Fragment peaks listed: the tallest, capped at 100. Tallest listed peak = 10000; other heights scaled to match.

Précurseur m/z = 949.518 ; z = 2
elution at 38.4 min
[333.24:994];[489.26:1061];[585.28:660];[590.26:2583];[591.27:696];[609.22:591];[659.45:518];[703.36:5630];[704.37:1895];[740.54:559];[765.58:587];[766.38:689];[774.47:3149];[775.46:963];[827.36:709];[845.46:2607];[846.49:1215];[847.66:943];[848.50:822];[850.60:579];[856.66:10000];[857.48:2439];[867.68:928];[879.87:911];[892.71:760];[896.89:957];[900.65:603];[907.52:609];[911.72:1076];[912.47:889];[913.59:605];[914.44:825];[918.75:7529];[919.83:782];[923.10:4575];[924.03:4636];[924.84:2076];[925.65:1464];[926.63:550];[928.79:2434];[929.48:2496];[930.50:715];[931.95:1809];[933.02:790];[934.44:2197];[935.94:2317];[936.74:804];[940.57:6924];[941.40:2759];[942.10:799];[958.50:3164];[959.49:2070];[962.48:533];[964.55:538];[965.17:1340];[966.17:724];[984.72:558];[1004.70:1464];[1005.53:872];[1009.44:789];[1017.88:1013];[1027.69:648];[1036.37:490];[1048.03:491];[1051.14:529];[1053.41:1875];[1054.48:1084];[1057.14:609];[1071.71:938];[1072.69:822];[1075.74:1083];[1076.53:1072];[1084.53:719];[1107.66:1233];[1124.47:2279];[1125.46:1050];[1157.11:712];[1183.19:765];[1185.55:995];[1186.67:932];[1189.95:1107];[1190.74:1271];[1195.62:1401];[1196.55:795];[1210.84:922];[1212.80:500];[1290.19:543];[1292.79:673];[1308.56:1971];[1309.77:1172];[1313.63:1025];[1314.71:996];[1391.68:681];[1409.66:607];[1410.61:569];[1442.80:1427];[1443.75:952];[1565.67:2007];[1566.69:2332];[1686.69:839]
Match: ADPTAEQNILAALTGVSVK [99%]
Explained intensity: 46%; Measured neutral mass: 1897.021 Da; Stretches of unproven order: A1-D2, P3-A5, G15-V16, S17-K19
Marked peaks: y3 +SVK (333.24), y5 +GV (489.26), y6 +T (590.26), y7 +L (703.36), y8 +A (774.47), y9 +A (845.46), y10 +L (958.50), y11 +I (1071.71), y12 +N (1185.55), y13 +Q (1313.63), y14 +E (1442.80), y17++ +PTA (856.66), b6 (585.28), b10 (1053.41), b11 +A (1124.47), b12 +A (1195.62), b13 +L (1308.56), b14 +T (1409.66), b16 +GV (1565.67), b10-NH3 (1036.37), b14-H2O (1391.68), p-H2O++ (940.57), y6 isotope (591.27), y7 isotope (704.37), y8 isotope (775.46), y9 isotope (846.49), y10 isotope (959.49), b10 isotope (1054.48), b11 isotope (1125.46), y12 isotope (1186.67), b12 isotope (1196.55), y13 isotope (1314.71), b14 isotope (1410.61), y14 isotope (1443.75), b16 isotope (1566.69)

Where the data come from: Taxon: Eubacterium limosum. The proteins had been digested by trypsin. MS instrument: Orbitrap Fusion. Fragment m/z values are accurate only to about 0.5.